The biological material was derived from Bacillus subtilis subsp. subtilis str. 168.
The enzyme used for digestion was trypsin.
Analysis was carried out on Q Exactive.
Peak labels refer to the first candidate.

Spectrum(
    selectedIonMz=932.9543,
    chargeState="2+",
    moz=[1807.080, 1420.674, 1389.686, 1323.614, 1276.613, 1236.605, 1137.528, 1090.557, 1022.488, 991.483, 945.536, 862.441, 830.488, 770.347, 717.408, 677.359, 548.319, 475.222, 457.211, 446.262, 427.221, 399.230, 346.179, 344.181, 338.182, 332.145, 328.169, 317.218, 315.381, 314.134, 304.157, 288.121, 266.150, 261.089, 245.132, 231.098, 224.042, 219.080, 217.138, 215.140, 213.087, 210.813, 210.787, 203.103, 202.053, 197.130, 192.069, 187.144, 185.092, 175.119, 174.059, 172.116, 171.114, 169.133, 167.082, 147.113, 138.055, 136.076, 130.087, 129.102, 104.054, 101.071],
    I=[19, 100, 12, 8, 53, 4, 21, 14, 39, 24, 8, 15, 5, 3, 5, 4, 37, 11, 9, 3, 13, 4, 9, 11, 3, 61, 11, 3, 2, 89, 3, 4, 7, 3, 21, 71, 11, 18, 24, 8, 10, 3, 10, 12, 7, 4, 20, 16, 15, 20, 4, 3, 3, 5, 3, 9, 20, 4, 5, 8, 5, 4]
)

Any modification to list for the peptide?
Yes; deamidation on N8.

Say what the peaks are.
175.119 y1 +R, 338.182 y2 +Y, 1022.488 y8, 1137.528 y9 +N[+0.9840], 1323.614 y11 +SV, 1420.674 y12 +P, 231.098 b2 +TE, 332.145 b3 +T, 213.087 b2-H2O, 314.134 b3-H2O, 427.221 b4-H2O, 203.103 a2, 167.082 PS-H2O internal, 185.092 PS internal, 187.144 TI-CO internal, 197.130 TI-H2O internal, 215.140 TI internal, 344.181 ETI internal, 136.076 Y immonium

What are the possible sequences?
{"TETIPSVN[+0.9840]GSYLTYYR": "98%"}

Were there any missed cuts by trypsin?
Missed cleavages: none.